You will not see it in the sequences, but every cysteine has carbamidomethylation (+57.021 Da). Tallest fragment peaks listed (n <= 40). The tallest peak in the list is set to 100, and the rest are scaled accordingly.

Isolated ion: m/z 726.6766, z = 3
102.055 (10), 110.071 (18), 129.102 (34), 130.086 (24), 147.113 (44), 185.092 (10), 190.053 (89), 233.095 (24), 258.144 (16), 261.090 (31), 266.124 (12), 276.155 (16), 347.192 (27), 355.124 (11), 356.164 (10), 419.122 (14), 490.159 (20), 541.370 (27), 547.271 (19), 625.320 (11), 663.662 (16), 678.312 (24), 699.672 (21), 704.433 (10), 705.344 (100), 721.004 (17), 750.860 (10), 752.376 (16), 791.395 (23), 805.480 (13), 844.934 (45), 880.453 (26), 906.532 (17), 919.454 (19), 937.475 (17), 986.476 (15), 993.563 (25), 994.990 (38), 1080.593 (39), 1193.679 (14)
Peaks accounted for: y_1 +K (147.113), y_2 +E (276.155), y_3 +A (347.192), y_5 +AE (547.271), y_6 +M (678.312), y_7 +L (791.395), y_8 +Q (919.454), y_13(2+) (752.376), y_15(2+) +GK (844.934), y_16(2+) +A (880.453), y_17(2+) +N (937.475), y_17(3+) (625.320), y_18(2+) +D (994.990), y_18(3+) (663.662), b_1 +(+42.01)-M(+15.99) (190.053), b_3 +DN (419.122), b_4 +A (490.159), b_13(2+) (750.860), y_1-H2O (129.102), y_1-NH3 (130.086), y_2-H2O (258.144), y_18-NH3(2+) (986.476), b_3-CH4SO (355.124), prec-CH4SO(3+) (705.344), prec-NH3(3+) (721.004), E immonium (102.055)
Peptide call: (+42.01)-M(+15.99)DNAGKEREAVQLMAEAEK, 0.99
Mods: acetylation on the N-terminus and oxidation on M1
Elemental formula: C88H148N26O34S2
Precursor error: -0.6 ppm
Intensity explained: 72%
Backbone bonds with an ion: 12 of 18
Protein match: Beta-soluble NSF attachment protein (NAPB, Q9H115)
Species: Homo sapiens
Observed mass: 2177.008 Da
Order not shown by the fragments: G5-K6, E7-V11, A15-E16
Likely interfering peptide: EMLSSTTYPVVVK, 2+, precursor 727.38. Ions: b_2 (261.090), y_5 (541.370), y_6 (704.433), y_7 (805.480), y_8 (906.532), y_9 (993.563), y_10 (1080.593), y_11 (1193.679)

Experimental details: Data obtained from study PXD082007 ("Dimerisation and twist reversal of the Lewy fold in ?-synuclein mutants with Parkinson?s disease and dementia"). The sample material stems from Homo sapiens. Digestion: trypsin. Peptide fragmentation: HCD.